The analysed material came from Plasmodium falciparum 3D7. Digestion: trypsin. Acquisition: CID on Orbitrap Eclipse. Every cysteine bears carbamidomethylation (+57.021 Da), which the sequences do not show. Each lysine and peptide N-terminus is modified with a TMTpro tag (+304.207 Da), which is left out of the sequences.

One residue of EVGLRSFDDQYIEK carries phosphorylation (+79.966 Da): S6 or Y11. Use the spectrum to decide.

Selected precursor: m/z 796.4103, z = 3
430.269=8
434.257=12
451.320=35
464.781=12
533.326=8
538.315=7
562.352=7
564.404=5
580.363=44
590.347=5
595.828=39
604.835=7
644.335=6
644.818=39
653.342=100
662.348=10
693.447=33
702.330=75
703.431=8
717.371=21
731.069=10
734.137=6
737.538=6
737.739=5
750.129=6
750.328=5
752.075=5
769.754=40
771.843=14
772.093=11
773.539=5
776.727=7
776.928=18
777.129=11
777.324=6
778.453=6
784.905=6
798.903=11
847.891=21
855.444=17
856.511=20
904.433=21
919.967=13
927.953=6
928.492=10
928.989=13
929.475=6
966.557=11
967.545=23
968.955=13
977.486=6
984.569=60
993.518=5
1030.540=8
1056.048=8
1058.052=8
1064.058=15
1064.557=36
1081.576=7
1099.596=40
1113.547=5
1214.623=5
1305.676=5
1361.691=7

It is S6, and not Y11, that fits b9++ at 702.330, y5 at 984.569 and y6 at 1099.596. Position of the modification: S6. Written out: EVGLRS(ph)FDDQYIEK.

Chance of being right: 99%
Ions assigned:
b5++	430.269
b1	434.257
y1	451.320
b6-H3PO4++	464.781
b2	533.326
b7-H3PO4++	538.315
a3	562.352
y2	580.363
b3	590.347
b8-H3PO4++	595.828
b8++	644.818
b9-H3PO4++	653.342
y3	693.447
b9++	702.330
b4	703.431
b10-H3PO4++	717.371
b11-H3PO4++	798.903
b11++	847.891
b12-H3PO4++	855.444
y4	856.511
b12++	904.433
b13-H3PO4++	919.967
y12++	927.953
y13-H3PO4++	928.492
y13-H3PO4++ 13C	928.989
y5-H2O	966.557
y5-NH3	967.545
b13++	968.955
y13++	977.486
y5	984.569
y6-H2O	1081.576
y6	1099.596
y7	1214.623
b9-H3PO4	1305.676
y8	1361.691